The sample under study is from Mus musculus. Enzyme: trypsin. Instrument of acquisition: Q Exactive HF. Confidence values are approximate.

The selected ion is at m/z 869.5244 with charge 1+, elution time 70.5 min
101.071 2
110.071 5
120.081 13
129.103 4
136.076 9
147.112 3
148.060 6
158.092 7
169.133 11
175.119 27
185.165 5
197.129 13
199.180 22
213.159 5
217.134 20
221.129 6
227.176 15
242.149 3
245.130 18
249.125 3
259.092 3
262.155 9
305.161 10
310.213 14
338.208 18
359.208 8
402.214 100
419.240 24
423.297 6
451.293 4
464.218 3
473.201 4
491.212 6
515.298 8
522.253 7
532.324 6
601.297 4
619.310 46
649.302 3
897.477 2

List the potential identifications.
[-17.0265]-QILLPFR, near certain, 98%

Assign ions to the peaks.
immonium Q at 101.071, immonium F at 120.081, y1 at 175.119, a2 at 197.129, a3 at 310.213, b3 at 338.208, y3 at 419.240, a4 at 423.297, b4 at 451.293, y4-NH3 at 515.298, y4 at 532.324